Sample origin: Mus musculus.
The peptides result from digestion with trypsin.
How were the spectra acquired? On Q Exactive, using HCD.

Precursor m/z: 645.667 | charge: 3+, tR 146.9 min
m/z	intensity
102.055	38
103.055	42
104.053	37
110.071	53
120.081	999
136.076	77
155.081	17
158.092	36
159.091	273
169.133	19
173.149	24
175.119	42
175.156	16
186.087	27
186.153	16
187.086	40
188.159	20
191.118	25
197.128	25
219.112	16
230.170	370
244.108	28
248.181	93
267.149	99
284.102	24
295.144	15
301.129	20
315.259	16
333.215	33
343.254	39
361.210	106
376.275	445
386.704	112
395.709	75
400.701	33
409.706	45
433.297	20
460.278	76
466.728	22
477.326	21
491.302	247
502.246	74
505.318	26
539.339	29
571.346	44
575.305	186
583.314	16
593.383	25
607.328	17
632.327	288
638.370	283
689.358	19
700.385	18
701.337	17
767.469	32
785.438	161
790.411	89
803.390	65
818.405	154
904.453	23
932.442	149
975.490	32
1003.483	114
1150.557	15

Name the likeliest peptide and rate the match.
* [+229.1629]-MVDGWNAFFFDK[+229.1629] (prob. 0.99)

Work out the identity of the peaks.
immonium M at 104.053, immonium F at 120.081, internal NA-CO at 158.092, immonium W at 159.091, internal NA at 186.087, internal AF-CO at 191.118, internal AF at 219.112, intact tag at 230.170, internal GW at 244.108, internal FF-CO at 267.149, internal FF at 295.144, internal WN at 301.129, a1 at 333.215, b1 at 361.210, y1 at 376.275, b2 at 460.278, y2 at 491.302, b3 at 575.305, b4 at 632.327, y3 at 638.370, y4 at 785.438, a5 at 790.411, b5 at 818.405, a6 at 904.453, b6 at 932.442, a7 at 975.490, b7 at 1003.483, b8 at 1150.557